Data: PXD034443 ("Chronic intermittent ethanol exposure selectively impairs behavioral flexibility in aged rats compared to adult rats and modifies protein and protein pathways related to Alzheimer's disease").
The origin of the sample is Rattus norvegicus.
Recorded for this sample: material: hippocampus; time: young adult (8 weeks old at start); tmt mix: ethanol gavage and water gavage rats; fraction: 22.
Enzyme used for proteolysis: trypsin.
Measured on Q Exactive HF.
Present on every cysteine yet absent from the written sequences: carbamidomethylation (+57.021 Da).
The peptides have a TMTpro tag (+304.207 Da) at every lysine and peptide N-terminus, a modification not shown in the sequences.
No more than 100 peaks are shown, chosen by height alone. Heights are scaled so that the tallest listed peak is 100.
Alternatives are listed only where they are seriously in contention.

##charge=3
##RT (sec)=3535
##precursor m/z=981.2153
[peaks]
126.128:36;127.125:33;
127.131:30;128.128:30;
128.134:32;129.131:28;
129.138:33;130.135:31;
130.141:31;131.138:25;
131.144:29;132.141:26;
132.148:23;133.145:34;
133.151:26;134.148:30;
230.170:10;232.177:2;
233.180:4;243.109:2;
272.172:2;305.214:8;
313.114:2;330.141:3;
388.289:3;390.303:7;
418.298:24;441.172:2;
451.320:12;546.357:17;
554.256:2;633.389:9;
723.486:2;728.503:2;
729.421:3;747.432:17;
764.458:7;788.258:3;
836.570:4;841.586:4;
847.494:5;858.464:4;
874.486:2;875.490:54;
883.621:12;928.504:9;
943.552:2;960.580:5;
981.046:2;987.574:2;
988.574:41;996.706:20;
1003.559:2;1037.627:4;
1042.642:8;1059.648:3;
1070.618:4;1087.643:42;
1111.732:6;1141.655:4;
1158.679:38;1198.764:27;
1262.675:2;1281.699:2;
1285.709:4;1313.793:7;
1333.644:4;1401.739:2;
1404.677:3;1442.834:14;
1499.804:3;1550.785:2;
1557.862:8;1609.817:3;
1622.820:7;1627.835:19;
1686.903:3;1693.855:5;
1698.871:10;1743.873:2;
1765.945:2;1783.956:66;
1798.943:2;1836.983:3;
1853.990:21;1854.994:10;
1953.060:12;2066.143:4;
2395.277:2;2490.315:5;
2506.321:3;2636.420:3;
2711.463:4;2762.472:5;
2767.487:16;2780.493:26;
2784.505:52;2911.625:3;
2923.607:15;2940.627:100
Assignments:
- y1 +K, 451.320
- y2 +K, 883.621
- y3 +I, 996.706
- y4 +D, 1111.732
- y5 +S, 1198.764
- y6 +D, 1313.793
- y7 +E, 1442.834
- y8 +D, 1557.862
- y9 +E, 1686.903
- y10 +P, 1783.956
- y17^2, 1262.675
- b1 +I, 418.298
- b2 +Q, 546.357
- b3 +S, 633.389
- b4 +N, 747.432
- b5 +Q, 875.490
- b6 +L, 988.574
- b7 +V, 1087.643
- b8 +A, 1158.679
- b11 +PED, 1499.804
- b13 +ED, 1743.873
- y10-H2O, 1765.945
- y11-H2O, 1836.983
- y17-H2O, 2506.321
- b4-H2O, 729.421
- b5-NH3, 858.464
- b7-NH3, 1070.618
- b8-NH3, 1141.655
- a1, 390.303
- a5, 847.494
- a6, 960.580
- a7, 1059.648
- int(NQ), 243.109
- int(QSN), 330.141
- whole tag, 305.214
- reporter, 126.128
- reporter, 127.125
- reporter, 127.131
- reporter, 128.128
- reporter, 128.134
- reporter, 129.131
- reporter, 129.138
- reporter, 130.135
- reporter, 130.141
- reporter, 131.138
- reporter, 131.144
- reporter, 132.141
- reporter, 132.148
- reporter, 133.145
- reporter, 133.151
- reporter, 134.148
Putative peptide: IQSNQLVAPEDEDSDIKK - 99%
Mods: only the fixed ones
Intensity explained: 69%
Organism: Rattus norvegicus